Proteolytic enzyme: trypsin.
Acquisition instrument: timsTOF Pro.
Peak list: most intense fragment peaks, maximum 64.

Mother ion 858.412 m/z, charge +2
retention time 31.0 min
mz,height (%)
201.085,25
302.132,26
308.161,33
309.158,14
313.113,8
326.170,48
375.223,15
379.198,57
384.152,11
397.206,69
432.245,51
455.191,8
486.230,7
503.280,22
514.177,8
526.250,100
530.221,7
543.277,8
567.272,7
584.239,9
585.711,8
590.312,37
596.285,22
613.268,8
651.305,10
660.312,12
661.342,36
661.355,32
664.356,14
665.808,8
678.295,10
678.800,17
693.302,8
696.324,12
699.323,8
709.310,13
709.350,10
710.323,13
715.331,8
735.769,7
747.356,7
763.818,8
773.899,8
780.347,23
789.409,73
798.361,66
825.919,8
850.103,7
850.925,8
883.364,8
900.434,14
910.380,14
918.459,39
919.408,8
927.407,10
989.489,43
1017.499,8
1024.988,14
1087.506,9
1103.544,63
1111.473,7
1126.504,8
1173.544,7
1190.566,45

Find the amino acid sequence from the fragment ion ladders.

The precursor at m/z 858.412, charge 2+, has a neutral mass of 1714.809 Da.

y series, read from the C-terminus, starting from water plus a proton (19.018):
y 375.223: +356.205 = a stretch of undetermined residues
y 432.245: +57.022 = G
y 503.280: +71.035 = A
y 590.312: +87.032 = S
y 661.355: +71.043 = A
y 789.409: +128.054 = Q
y 918.459: +129.050 = E
y 989.489: +71.030 = A
y 1103.544: +114.055 = N
y 1190.566: +87.022 = S
From the final y ion to the full peptide (MH+): 525.25 = a stretch of undetermined residues

The b-ion series, read from the N-terminus, with a start of 1.007 (one proton):
b 326.170: +325.163 = a stretch of undetermined residues
b 397.206: +71.036 = A
b 526.250: +129.044 = E
b 798.361: +272.111 = a stretch of undetermined residues
b 927.407: +129.046 = E
b 1126.504: +199.097 = a gap that may be A + Q (this step gives no order)

Partial sequence: <325.163>AESNAEQASAG<356.205>.

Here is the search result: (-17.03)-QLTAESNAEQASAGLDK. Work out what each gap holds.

Gap 325.163 -> (-17.03)-QLT (325.164)
Gap 356.205 -> LDK (356.206)
Whole peptide: calculated 1714.801 Da, measured 1714.809.

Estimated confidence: very strong, 99%
Annotated peaks:
| m/z | ion |
|---|---|
| 526.250 | b5 |
| 789.409 | y8 |
| 397.206 | b4 |
| 798.361 | b8 |
| 1103.544 | y11 |
| 379.198 | b4-H2O |
| 432.245 | y4 |
| 326.170 | b3 |
| 1190.566 | y12 |
| 989.489 | y10 |
| 918.459 | y9 |
| 590.312 | y6 |
| 308.161 | b3-H2O |
| 661.355 | y7 |
| 302.132 | internal TAE |
| 201.085 | internal AE |
| 780.347 | b8-H2O |
| 503.280 | y5 |
| 375.223 | y3 |
| 910.380 | b9-NH3 |
| 900.434 | y9-H2O |
| 709.310 | b7-H2O |
| 660.312 | y13++ |
| 651.305 | y13-H2O++ |
| 927.407 | b9 |
| 1126.504 | b11 |
| 1173.544 | y12-NH3 |